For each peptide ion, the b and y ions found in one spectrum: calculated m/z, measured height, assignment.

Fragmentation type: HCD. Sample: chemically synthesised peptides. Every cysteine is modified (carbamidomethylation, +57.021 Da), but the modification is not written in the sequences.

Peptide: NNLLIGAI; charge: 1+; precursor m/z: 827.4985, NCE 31
203.1390 1 y2
229.0931 49 b2
260.1605 2 y3
342.1772 100 b3
373.2445 2 y4
455.2613 32 b4
486.3286 1 y5
568.3453 3 b5
625.3668 2 b6
696.4039 1 b7

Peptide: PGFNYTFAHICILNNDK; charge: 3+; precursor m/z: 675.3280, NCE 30
147.1128 28 y1
155.0815 100 b2
262.1397 23 y2
302.1499 29 b3
376.1827 23 y3
416.1928 27 b4
438.7158 1 y7^2
490.2256 42 y4
495.2579 5 y8^2
518.2378 53 b9^2
563.7873 30 y9^2
574.7798 9 b10^2
579.2562 15 b5
599.3058 12 y10^2
603.3097 39 y5
654.7952 25 b11^2
672.8401 18 y11^2
680.3038 7 b6
711.3372 10 b12^2
716.3937 24 y6
723.3639 43 y12^2
767.8792 4 b13^2
804.8956 36 y13^2
824.9007 5 b14^2
827.3723 6 b7
861.9171 34 y14^2
876.4244 82 y7
898.4094 21 b8
935.4512 23 y15^2
939.4356 7 b16^2
963.9620 54 y16^2
989.5084 43 y8
1035.4683 14 b9
1126.5674 25 y9
1197.6045 14 y10
1308.5830 2 b11
1344.6729 9 y11
1445.7206 6 y12

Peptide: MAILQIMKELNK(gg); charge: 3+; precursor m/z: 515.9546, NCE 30
203.0849 100 b2
261.1557 60 y1
316.1689 40 b3
375.1987 36 y2
429.2530 10 b4
438.7340 4 y6^2
488.2827 9 y3
495.2761 5 y7^2
529.7905 4 b9^2
557.3116 12 b5
559.3054 22 y8^2
615.8474 44 y9^2
617.3253 8 y4
643.3540 1 b11^2
670.3956 11 b6
672.3894 17 y10^2
707.9080 20 y11^2
745.4203 26 y5
801.4362 3 b7
876.4608 50 y6
929.5311 1 b8
989.5448 46 y7
1058.5737 8 b9
1117.6034 16 y8
1171.6577 3 b10
1230.6875 5 y9

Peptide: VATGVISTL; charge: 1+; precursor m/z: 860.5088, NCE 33
132.1019 1 y1
171.1128 10 b2
233.1496 14 y2
272.1605 9 b3
320.1816 6 y3
329.1819 100 b4
428.2504 62 b5
433.2657 3 y4
541.3344 9 b6
628.3665 2 b7

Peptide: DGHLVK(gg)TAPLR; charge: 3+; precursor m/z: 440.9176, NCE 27
175.1190 10 y1
193.1315 10 y3^2
228.6501 2 y4^2
288.2030 4 y2
310.1146 19 b3
382.7061 9 b6^2
385.2558 100 y3
400.2429 9 y6^2
423.1987 27 b4
433.2299 13 b7^2
456.2929 37 y4
468.7485 5 b8^2
522.2671 35 b5
557.3406 53 y5
764.4050 7 b6
799.4785 2 y6
865.4526 7 b7

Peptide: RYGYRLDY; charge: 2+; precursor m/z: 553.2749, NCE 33
182.0812 56 y1
297.1081 26 y2
320.1717 10 b2
348.6824 57 b5^2
377.1932 21 b3
405.2245 12 b6^2
462.7379 100 b7^2
540.2565 37 b4

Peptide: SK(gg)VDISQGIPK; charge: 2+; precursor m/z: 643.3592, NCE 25
147.1128 3 y1
244.1656 90 y2
330.1772 36 b2
357.2496 2 y3
414.2711 6 y4
429.2456 30 b3
465.2380 2 b8^2
542.3297 4 y5
544.2725 7 b4
570.3064 2 b10^2
599.8431 9 y10^2
629.3617 31 y6
657.3566 16 b5
742.4457 13 y7
744.3887 3 b6
857.4727 58 y8
872.4472 5 b7
929.4687 7 b8
956.5411 100 y9
1042.5527 63 b9

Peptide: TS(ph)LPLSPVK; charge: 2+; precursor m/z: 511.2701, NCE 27
147.1128 6 y1
269.0533 5 b2
320.7050 22 y6^2
343.2340 8 y3
377.2471 1 y7^2
382.1374 1 b3
430.2660 7 y4
543.3501 5 y5
640.4028 100 y6
753.4869 6 y7
920.4853 2 y8